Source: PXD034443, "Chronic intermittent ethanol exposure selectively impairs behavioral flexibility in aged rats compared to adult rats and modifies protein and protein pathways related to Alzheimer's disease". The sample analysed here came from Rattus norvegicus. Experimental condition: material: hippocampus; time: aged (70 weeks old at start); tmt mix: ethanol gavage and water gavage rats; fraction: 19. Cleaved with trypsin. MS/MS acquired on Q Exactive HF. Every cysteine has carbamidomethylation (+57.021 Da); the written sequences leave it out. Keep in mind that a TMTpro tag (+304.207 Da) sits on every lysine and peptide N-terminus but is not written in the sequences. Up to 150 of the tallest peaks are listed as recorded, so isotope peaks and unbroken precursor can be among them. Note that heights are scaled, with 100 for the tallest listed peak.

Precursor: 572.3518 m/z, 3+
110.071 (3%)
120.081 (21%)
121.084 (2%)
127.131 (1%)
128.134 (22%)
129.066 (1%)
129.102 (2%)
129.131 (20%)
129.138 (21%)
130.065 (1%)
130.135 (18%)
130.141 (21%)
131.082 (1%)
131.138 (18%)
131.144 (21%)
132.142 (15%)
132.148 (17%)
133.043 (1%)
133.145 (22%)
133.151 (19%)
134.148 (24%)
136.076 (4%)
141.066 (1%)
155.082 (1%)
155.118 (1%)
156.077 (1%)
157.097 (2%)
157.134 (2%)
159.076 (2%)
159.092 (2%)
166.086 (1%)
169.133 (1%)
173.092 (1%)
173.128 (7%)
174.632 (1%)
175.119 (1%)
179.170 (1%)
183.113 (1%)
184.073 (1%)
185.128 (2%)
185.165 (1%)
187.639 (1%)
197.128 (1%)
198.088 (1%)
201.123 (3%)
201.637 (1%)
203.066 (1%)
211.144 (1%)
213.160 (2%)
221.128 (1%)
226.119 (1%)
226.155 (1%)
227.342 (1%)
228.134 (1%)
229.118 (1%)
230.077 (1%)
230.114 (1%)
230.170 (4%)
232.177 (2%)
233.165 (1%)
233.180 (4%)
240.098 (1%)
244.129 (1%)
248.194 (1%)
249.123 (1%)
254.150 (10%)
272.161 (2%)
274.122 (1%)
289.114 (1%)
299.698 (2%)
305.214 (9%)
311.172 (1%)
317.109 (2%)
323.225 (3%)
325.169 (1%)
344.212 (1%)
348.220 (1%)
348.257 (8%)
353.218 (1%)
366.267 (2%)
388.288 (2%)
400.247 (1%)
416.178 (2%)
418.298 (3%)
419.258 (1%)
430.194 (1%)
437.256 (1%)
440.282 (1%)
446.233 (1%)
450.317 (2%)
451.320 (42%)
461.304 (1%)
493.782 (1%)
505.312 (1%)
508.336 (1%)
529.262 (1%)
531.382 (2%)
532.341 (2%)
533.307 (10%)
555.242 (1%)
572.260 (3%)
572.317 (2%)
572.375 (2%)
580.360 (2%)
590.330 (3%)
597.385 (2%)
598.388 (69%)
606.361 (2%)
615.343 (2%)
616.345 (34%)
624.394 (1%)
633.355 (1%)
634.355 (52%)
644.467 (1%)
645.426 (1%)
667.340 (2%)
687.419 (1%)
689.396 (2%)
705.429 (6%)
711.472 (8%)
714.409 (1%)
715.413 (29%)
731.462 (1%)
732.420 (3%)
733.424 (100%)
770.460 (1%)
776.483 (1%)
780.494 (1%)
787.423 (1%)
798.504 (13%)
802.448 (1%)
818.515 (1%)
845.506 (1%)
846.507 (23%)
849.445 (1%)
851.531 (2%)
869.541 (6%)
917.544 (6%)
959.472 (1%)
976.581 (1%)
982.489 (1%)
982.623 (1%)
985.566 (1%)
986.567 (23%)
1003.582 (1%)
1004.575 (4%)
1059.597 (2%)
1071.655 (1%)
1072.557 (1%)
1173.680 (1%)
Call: PMTVLASLFK (prob. 0.99)
Chemical formula: C68[13C]14H137N13[15N]4O19S; Monoisotopic mass: 1714.0348 Da; Error: -0.7 ppm; Matched intensity: 84%; Backbone bonds with an ion: 8 of 9; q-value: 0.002; Neutral mass: 1714.034 Da; Order taken from the database: P1-M2
Peak identities: b4+ 733.424; y2+ 598.388; b3+ 634.355; y1+ 451.320; b3-H2O+ 616.345; b4-H2O+ 715.413; tag reporter 134.148; b5+ 846.507; b7-H2O+ 986.567; tag reporter 133.145; tag reporter 128.134; tag reporter 129.138; F immonium 120.081; tag reporter 130.141; tag reporter 131.144; tag reporter 129.131; tag reporter 133.151; tag reporter 131.138; tag reporter 130.135; tag reporter 132.148; tag reporter 132.142; y4+ 798.504; internal LAS-H2O 254.150; b2+ 533.307; tag ion 305.214; y3+ 711.472; internal TV-CO 173.128; b6+ 917.544; y5+ 869.541; a4+ 705.429; b7+ 1004.575; internal TV 201.123; internal LA 185.128; y5-H2O+ 851.531; y2++ 299.698; internal LAS 272.161; y7-H2O++ 532.341; internal AS 159.076; F immonium isotope 121.084; internal VL 213.160; a3+ 606.361; internal LA-CO 157.134; y6+ 982.623; internal TV-H2O 183.113; a2+ 505.312; internal VL-CO 185.165; y4-H2O+ 780.494; a5+ 818.515; internal AS-CO 131.082; tag reporter 127.131; internal AS-H2O 141.066; a7+ 976.581